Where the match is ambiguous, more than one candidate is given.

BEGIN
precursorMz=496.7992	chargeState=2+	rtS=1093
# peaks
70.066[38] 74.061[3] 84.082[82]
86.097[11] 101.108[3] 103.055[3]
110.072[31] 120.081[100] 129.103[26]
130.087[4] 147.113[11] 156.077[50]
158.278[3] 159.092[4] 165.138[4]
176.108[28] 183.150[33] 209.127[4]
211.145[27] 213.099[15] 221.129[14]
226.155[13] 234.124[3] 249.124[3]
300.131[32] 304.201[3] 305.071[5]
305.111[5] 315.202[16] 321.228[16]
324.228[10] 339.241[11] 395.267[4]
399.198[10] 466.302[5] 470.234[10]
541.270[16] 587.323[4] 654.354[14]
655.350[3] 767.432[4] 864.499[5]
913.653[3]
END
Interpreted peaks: y1 156.077 | y2 213.099 | y3 300.131 | y4 399.198 | y5 470.234 | y6 541.270 | y7 654.354 | y8 767.432 | y9 864.499 | b2 226.155 | b3 339.241 | b2-NH3 209.127 | b3-H2O 321.228 | a1 101.108 | int. PI-CO 183.150 | int. PI 211.145 | int. PII 324.228 | int. PIIA 395.267 | int. PIIAA 466.302 | Imm-P 70.066 | Imm-K-NH3 84.082 | Imm-L/I 86.097 | Imm-H 110.072
Putative peptide: KPIIAAVSGH (high)
Modified residues: none
Precursor mass error: +2.4 ppm
Matched intensity: 64%
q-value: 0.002
From protein: Probable enoyl-CoA hydratase, mitochondrial (SMACR_02210, A0A8S8ZMR8)
Location: 137-146
Protein's organism: Sordaria macrospora
Measured neutral mass: 991.584 Da
Peptide ends: one end was not made by the enzyme

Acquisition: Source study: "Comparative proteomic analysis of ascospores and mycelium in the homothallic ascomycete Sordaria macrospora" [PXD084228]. The biological material was derived from Sordaria macrospora. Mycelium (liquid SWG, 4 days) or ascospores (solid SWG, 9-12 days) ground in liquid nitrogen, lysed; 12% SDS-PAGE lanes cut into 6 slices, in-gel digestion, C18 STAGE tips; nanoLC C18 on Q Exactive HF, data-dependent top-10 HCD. Experimental condition: genotype: wild type; medium: SWG medium. Proteins were subjected to digestion with trypsin. Instrument: Q Exactive HF, HCD.